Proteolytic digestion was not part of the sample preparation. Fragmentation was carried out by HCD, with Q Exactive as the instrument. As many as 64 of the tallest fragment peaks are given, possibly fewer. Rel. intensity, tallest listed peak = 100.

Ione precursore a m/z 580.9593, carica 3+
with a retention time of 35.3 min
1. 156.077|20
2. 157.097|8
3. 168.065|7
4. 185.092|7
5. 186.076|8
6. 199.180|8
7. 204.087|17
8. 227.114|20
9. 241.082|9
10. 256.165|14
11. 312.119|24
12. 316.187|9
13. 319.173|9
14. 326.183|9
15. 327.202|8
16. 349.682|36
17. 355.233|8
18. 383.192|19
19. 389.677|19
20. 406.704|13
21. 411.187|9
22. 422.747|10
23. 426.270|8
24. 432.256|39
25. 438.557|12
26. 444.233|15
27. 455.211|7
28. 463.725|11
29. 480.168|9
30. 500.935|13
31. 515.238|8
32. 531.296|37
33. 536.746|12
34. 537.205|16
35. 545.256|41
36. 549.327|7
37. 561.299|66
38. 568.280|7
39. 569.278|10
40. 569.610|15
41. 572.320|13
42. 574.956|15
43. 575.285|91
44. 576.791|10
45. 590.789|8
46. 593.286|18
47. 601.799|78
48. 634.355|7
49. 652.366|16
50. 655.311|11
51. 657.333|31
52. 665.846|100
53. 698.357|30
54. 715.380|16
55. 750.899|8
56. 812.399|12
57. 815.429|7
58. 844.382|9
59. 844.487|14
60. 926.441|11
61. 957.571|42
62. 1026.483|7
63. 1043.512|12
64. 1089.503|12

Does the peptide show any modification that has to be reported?
Yep: cyclisation to pyroglutamate on the N-terminus.

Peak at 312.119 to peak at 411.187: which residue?
With a residue mass of 99.068, valine (V) matches the gap of 99.068.

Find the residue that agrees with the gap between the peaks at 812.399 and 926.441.
A residue mass of 114.043, that of asparagine (N), matches the observed gap of 114.042.

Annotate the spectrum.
[(319.173, "y3 +RSG"), (432.256, "y4 +I"), (561.299, "y5 +E"), (698.357, "y6 +H"), (349.682, "y6²⁺"), (812.399, "y7 +N"), (406.704, "y7²⁺"), (926.441, "y8 +N"), (463.725, "y8²⁺"), (1089.503, "y9 +Y"), (545.256, "y9²⁺"), (601.799, "y10²⁺ +L"), (665.846, "y11²⁺ +K"), (715.380, "y12²⁺ +V"), (750.899, "y13²⁺ +A"), (500.935, "y13³⁺"), (241.082, "b2 +(pyro)-QE"), (312.119, "b3 +A"), (411.187, "b4 +V"), (652.366, "b6 +KL"), (815.429, "b7 +Y"), (1043.512, "b9 +NN"), (590.789, "b10²⁺ +H"), (655.311, "b11²⁺ +E"), (455.211, "y8-NH3²⁺"), (536.746, "y9-NH3²⁺"), (593.286, "y10-NH3²⁺"), (657.333, "y11-NH3²⁺"), (634.355, "b6-H2O"), (1026.483, "b9-NH3"), (383.192, "a4"), (574.956, "prec-H2O³⁺"), (575.285, "prec-NH3³⁺")]

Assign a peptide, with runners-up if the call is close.
  (pyro)-QEAVKLYNNHEIRSG (confidence 99%)